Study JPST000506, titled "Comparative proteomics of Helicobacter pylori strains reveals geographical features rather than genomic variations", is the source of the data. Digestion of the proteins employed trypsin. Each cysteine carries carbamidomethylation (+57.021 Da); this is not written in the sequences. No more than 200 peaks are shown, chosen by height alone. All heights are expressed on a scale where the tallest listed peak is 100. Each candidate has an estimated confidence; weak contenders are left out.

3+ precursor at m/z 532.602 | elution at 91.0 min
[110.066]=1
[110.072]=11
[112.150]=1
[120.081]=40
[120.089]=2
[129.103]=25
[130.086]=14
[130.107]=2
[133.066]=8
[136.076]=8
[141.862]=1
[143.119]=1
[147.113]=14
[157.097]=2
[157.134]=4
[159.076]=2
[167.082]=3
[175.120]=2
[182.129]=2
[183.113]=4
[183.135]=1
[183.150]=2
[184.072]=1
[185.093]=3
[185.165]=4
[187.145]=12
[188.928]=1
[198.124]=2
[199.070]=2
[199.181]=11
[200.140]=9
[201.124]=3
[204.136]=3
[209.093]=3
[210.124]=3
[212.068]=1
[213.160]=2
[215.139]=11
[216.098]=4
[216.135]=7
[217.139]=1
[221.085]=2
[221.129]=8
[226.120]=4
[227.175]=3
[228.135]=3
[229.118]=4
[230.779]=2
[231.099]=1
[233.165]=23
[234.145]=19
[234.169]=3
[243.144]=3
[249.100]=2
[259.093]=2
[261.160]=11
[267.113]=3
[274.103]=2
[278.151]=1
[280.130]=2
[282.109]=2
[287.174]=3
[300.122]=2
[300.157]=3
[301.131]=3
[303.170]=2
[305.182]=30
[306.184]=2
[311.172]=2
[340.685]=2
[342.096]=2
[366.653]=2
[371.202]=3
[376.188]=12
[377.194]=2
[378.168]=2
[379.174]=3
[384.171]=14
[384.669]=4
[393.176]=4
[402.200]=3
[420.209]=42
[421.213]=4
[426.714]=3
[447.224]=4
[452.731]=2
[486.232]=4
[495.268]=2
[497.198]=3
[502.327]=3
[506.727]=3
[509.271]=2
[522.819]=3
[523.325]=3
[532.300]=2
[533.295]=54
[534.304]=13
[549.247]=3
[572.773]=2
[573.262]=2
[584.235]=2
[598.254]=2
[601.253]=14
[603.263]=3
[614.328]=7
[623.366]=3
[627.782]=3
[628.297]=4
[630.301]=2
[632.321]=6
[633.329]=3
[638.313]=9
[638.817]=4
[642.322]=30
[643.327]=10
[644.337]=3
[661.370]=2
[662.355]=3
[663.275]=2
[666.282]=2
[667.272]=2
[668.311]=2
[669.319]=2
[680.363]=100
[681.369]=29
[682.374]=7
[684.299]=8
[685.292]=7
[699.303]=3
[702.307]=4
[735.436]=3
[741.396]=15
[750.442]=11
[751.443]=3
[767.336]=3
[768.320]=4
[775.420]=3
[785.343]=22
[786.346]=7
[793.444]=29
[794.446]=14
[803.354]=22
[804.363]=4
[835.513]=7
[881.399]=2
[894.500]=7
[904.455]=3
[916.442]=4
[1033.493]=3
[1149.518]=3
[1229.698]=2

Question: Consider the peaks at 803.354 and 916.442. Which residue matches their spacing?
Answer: That is a gap of 113.088, so it matches leucine or isoleucine (L/I) (residue mass 113.084).

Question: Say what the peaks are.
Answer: 120.081 is F immonium | 129.103 is y1-H2O | 130.086 is y1-NH3 | 130.107 is y1-H2O M+1 | 147.113 is y1 | 159.076 is int. AS | 187.145 is int. TL-CO | 201.124 is int. ID-CO | 215.139 is int. TL | 216.135 is y2-H2O | 217.139 is y2-H2O M+1 | 226.120 is b2-NH3 | 229.118 is int. ID | 233.165 is int. LF-CO | 234.145 is y2 | 234.169 is int. LF-CO M+1 | 243.144 is b2 | 261.160 is int. LF | 274.103 is int. DAS | 287.174 is y3-H2O | 300.157 is int. IDA | 301.131 is b5^2 | 305.182 is y3 | 306.184 is y3 M+1 | 340.685 is y6^2 | 371.202 is b3 | 376.188 is int. FID | 377.194 is int. FID M+1 | 393.176 is b7-H2O^2 | 402.200 is y4-H2O | 420.209 is y4 | 421.213 is y4 M+1 | 447.224 is int. FIDA | 486.232 is b4 | 573.262 is a5 | 584.235 is b5-NH3 | 601.253 is b5 | 662.355 is y6-H2O | 680.363 is y6 | 681.369 is y6 M+1 | 682.374 is y6 M+2 | 684.299 is b6-H2O | 702.307 is b6 | 785.343 is b7-H2O | 786.346 is b7-H2O M+1 | 793.444 is y7 | 794.446 is y7 M+1 | 803.354 is b7 | 804.363 is b7 M+1 | 894.500 is y8 | 916.442 is b8

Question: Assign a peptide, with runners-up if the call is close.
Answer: NKQDDTTLFIDASK
Estimated probability: 99%